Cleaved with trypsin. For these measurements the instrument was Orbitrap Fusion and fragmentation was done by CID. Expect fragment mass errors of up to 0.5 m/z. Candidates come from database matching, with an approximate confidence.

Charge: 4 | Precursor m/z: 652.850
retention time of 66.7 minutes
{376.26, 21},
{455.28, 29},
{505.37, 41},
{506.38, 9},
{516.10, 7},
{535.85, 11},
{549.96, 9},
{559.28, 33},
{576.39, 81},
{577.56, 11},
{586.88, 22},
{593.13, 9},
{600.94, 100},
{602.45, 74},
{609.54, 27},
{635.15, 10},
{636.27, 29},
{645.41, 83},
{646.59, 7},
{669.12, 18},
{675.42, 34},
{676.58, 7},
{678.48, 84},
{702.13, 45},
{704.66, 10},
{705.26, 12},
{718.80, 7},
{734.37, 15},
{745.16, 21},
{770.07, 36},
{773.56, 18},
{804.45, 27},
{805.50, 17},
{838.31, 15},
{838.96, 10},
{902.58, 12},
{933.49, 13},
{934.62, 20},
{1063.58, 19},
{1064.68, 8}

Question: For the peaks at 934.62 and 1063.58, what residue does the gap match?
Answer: Subtraction gives 128.96, which matches the residue mass of glutamate (E) (129.04).

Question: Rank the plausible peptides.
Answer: (tmt)-GPAPGPVEEHVPAAHEEVAEK(tmt), probability 99%

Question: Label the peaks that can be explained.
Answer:
| m/z | ion |
|---|---|
| 376.26 | y1 |
| 455.28 | b3 |
| 505.37 | y2 |
| 506.38 | y2+i |
| 516.10 | y12^3 |
| 535.85 | y7^2 |
| 559.28 | y13^3 or b15^3 |
| 576.39 | y3 |
| 577.56 | y3+i |
| 600.94 | b10^2 |
| 602.45 | b16^3 or y14^3 |
| 635.15 | y15^3 |
| 645.41 | b17^3 |
| 675.42 | y4 |
| 676.58 | y4+i |
| 678.48 | b18^3 or a6 |
| 702.13 | b19^3 |
| 705.26 | y11^2 |
| 718.80 | y18^3 |
| 734.37 | b13^2 |
| 745.16 | b20^3 |
| 770.07 | b14^2 |
| 773.56 | y12^2 |
| 804.45 | y5 |
| 838.31 | b15^2 or y13^2 |
| 902.58 | y14^2 |
| 933.49 | y6 |
| 934.62 | b8 |
| 1063.58 | b9 |
| 1064.68 | b9+i |